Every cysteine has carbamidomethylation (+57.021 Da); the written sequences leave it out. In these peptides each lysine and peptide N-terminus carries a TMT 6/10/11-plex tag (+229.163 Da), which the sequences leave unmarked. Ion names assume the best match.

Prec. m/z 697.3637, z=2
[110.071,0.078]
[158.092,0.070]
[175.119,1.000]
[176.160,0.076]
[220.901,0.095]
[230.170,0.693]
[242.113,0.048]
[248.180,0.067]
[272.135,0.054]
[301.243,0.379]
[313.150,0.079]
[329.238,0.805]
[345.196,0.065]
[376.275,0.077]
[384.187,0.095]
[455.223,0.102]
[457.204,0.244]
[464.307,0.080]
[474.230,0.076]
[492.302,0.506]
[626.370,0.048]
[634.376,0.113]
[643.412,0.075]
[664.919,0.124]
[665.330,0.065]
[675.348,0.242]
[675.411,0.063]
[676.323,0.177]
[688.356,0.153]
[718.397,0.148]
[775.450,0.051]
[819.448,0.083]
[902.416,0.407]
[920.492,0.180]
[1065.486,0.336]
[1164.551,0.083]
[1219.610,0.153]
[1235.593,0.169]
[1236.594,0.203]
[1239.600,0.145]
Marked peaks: 175.12 (y1 +R) | 474.23 (y4 +PSD) | 676.32 (y6 +TT) | 902.42 (y8 +PE) | 1065.49 (y9 +Y) | 329.24 (b1 +V) | 492.30 (b2 +Y) | 718.40 (b4 +PE) | 819.45 (b5 +T) | 920.49 (b6 +T) | 1219.61 (b9 +PSD) | 158.09 (y1-NH3) | 272.14 (y2-H2O) | 457.20 (y4-NH3) | 301.24 (a1) | 464.31 (a2) | 688.36 (precursor-H2O++) | 230.17 (tag ion)
Rank 1: VYPETTPSDR
Confidence: 99%
Mods: only the fixed ones
Calculated monoisotopic mass: 1392.7088 Da
Precursor mass error: +2.9 ppm
Share of listed intensity explained: 72%
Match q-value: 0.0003
Residues the ladder does not order: P3-E4, P7-D9

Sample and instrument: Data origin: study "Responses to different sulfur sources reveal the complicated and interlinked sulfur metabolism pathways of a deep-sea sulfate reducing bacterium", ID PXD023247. Species: Oceanidesulfovibrio marinus. The sample: run type: fraction series; strain: CS1; material: cells. Digestion: trypsin. Acquisition details: instrument Q Exactive Plus, fragmentation HCD.